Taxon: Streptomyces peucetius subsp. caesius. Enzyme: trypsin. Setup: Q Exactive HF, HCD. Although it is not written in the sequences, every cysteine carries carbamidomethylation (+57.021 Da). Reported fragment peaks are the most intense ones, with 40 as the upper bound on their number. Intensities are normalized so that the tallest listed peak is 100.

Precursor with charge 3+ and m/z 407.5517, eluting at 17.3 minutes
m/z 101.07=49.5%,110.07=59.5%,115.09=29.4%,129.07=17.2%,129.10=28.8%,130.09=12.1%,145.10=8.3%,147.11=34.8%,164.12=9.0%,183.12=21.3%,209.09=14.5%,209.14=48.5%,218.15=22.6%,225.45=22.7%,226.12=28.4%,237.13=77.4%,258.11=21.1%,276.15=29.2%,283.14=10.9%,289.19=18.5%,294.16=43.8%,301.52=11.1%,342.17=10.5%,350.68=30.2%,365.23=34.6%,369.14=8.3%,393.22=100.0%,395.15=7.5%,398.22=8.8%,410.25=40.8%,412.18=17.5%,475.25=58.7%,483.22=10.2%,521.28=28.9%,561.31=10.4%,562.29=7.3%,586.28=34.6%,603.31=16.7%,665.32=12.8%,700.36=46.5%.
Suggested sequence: HVGVQPQGEAAK
Conf.: near certain
Modified residues: none; Calculated mass: 1219.6309 Da; Cleavages seen: 9 of 11; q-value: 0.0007; Source protein: YcnI family protein (OGH68_18250, A0ABY6I8G4); Measured neutral mass: 1219.633 Da; Peptide ends: one end was not made by the enzyme; Stretches of unproven order: H1-V2, G8-E9
Fragment assignments: Q immonium 101.07; H immonium 110.07; y(1)-18 129.10; y(1)-17 130.09; y(3)^2 145.10; y(1) 147.11; a(2) 209.14; y(2) 218.15; internal QP 226.12; b(2) 237.13; internal GEA 258.11; b(3)-18 276.15; internal PQG 283.14; y(3) 289.19; b(3) 294.16; y(7)-17^2 342.17; y(7)^2 350.68; a(4) 365.23; b(4) 393.22; internal PQGE 412.18; y(5) 475.25; internal PQGEA 483.22; b(5) 521.28; y(6)-17 586.28; y(6) 603.31; y(7) 700.36